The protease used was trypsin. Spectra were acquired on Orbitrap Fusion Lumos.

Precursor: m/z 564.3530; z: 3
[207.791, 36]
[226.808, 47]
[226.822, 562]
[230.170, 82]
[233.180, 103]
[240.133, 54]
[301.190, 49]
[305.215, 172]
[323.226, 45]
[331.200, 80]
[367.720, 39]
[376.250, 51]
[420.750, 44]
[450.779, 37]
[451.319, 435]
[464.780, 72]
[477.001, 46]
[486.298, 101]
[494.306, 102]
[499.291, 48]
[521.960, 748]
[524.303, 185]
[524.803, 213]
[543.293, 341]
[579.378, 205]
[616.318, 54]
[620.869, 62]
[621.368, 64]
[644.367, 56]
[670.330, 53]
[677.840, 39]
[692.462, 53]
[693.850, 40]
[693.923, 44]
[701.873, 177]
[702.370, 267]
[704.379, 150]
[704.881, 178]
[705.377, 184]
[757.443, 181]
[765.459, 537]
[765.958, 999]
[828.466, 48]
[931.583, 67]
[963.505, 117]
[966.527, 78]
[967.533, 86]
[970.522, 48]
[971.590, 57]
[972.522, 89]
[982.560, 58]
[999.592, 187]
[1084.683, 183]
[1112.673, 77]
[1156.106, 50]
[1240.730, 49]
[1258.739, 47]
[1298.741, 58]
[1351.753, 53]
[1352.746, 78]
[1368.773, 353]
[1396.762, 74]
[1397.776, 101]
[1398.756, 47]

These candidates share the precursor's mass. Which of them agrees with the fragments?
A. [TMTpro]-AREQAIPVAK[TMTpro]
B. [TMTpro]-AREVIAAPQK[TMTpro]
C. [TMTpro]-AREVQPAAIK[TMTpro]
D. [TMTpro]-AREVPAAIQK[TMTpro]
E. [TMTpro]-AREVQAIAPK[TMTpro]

D fits best.

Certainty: 0.99
Fragment ions: {"tag ion": 305.215, "b_3^2": 331.200, "b_1": 376.250, "b_5-NH3^2": 420.750, "y_1": 451.319, "b_6^2": 464.780, "y_2": 579.378, "b_9^2": 620.869, "b_9^2 M+1": 621.368, "b_3-NH3": 644.367, "y_3": 692.462, "y_6": 931.583, "a_7": 971.590, "b_7-NH3": 982.560, "b_7": 999.592, "a_8": 1084.683, "b_8": 1112.673, "b_9": 1240.730}